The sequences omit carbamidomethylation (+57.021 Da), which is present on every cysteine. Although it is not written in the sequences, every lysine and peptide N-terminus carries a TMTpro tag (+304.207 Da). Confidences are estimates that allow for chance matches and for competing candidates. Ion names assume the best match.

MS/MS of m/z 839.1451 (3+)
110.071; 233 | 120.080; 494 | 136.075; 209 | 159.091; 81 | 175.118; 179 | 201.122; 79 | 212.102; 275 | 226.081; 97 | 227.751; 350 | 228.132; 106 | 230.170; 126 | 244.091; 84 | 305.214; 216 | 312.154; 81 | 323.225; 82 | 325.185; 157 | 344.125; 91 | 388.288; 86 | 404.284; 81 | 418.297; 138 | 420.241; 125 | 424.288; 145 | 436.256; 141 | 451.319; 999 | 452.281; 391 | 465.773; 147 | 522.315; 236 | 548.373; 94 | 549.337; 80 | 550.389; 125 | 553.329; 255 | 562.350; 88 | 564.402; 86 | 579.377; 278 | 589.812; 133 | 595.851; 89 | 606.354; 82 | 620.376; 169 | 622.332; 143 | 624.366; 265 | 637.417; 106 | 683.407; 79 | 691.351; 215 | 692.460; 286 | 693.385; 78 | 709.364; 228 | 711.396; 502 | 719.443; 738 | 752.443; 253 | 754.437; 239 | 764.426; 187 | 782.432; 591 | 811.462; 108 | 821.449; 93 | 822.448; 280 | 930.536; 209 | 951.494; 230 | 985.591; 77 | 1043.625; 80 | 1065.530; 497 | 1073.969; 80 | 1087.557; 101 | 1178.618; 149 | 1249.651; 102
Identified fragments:
y1 +K: 451.319
y2 +V: 550.389
y3 +S: 637.417
y4 +D: 752.443
b1 +L: 418.297
b2 +M: 549.337
b3 +A: 620.376
b4 +V: 719.443
b6 +PN: 930.536
b7 +L: 1043.625
internal PNL: 325.185
imm. F: 120.080
intact tag: 305.214
Rank 1: LMAVPNLFMLETVDSVK (0.99)
Molecular formula: C102[13C]14H193N21[15N]4O31S2
Bond coverage: 10 of 16
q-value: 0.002
From protein: Pyridoxal phosphate homeostasis protein (PLPBP, O94903)
Precursor neutral mass: 2514.413 Da
Order not fixed by the main ion series: P5-N6, F8-V13

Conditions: The sample originates from Homo sapiens. Sample conditions: material: cells. enzyme=trypsin. Ion dissociation was performed by HCD.